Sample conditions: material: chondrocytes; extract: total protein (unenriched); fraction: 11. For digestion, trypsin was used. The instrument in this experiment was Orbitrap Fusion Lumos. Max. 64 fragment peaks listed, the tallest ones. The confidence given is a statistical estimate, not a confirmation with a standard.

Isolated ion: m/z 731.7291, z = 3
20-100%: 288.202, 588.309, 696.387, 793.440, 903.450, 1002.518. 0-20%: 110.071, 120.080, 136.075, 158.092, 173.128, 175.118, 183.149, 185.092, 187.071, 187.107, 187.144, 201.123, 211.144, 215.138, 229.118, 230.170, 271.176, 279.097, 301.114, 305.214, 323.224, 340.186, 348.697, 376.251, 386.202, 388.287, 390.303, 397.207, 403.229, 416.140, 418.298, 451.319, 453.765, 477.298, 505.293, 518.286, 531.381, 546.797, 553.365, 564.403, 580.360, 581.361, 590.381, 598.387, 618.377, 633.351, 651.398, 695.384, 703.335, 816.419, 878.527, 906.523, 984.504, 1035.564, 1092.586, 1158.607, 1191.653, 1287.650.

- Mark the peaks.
  * 175.118 = y(1) +R
* 288.202 = y(2) +I
* 403.229 = y(3) +D
* 588.309 = y(5) +GQ
* 703.335 = y(6) +D
* 816.419 = y(7) +I
* 903.450 = y(8) +S
* 1002.518 = y(9) +V
* 1158.607 = y(11) +GV
* 1287.650 = y(12) +E
* 418.298 = b(1) +(tmtpro)-L
* 581.361 = b(2) +Y
* 696.387 = b(3) +D
* 793.440 = b(4) +P
* 906.523 = b(5) +L
* 1035.564 = b(6) +E
* 1092.586 = b(7) +G
* 1191.653 = b(8) +V
* 158.092 = y(1)-NH3
* 271.176 = y(2)-NH3
* 386.202 = y(3)-NH3
* 984.504 = y(9)-H2O
* 390.303 = a(1)
* 553.365 = a(2)
* 878.527 = a(5)
* 173.128 = int SI-CO
* 183.149 = int PL-CO
* 187.071 = int EG
* 187.107 = int VS
* 201.123 = int SI
* 211.144 = int PL
* 229.118 = int ID
* 279.097 = int YD
* 301.114 = int DGQ
* 340.186 = int PLE
* 397.207 = int PLEG
* 416.140 = int DGQD
* 136.075 = imm(Y)
* 305.214 = cleaved tag

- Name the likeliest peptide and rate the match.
  1) (tmtpro)-LYDPLEGVVSIDGQDIR (almost certain, 99%)

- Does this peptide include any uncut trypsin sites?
  It has none.

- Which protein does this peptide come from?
  ATP-dependent translocase ABCB1 (Abcb1b, P06795), residues 442 to 458.

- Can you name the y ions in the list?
  y1, y2, y3, y5, y6, y7, y8, y9, y11 and y12.